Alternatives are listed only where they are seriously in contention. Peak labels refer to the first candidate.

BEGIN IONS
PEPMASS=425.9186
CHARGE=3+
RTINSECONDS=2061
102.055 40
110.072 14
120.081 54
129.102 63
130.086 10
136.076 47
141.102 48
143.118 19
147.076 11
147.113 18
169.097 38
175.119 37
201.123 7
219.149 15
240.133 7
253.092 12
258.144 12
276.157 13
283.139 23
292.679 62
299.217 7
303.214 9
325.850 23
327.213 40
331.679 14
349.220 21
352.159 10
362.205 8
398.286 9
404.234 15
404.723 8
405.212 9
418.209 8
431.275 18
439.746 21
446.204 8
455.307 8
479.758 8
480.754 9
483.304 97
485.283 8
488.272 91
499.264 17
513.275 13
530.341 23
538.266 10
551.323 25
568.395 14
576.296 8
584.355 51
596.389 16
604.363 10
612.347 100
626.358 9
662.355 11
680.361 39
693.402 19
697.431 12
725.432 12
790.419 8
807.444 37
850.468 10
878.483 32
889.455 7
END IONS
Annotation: {"147.11": "y1+ +K", "276.16": "y2+ +E", "551.32": "y4+ +FK", "680.36": "y5+ +E", "850.47": "y7+ +GI", "327.21": "b3+ +RGL", "483.30": "b5+ +VG", "596.39": "b6+ +I", "725.43": "b7+ +E", "129.10": "y1-H2O+", "130.09": "y1-NH3+", "258.14": "y2-H2O+", "662.36": "y5-H2O+", "331.68": "y5-H2O++", "299.22": "a3+", "455.31": "a5+", "568.40": "a6+", "697.43": "a7+", "405.21": "int. EFK", "102.06": "immonium E", "120.08": "immonium F"}
Likeliest peptide: RGLVGIEFKEK
ID confidence: very strong
Theoretical neutral mass: 1274.7347 Da
Precursor mass error: -0.5 ppm
Source protein: Desmoplakin (DSP, P15924)
Organism: Homo sapiens
Neutral mass: 1274.734 Da
Residues the ladder does not order: R1-L3, F8-K9
Apparently also in the isolation window: VGREGIIPANYVQKR [z=4] - y1+ 175.12, y2+ 303.21, y3+ 431.28, b5+ 499.26, y4+ 530.34, b6+ 612.35, y5+ 693.40, y6+ 807.44, y7+ 878.48

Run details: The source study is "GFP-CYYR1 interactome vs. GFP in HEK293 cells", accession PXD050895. Species of origin: Homo sapiens. Experimental condition: strain: HEK293; material: cell lysate; extract: GFP-Trap affinity pull-down. Enzyme: trypsin. Spectra from Q Exactive HF-X, fragmentation method HCD.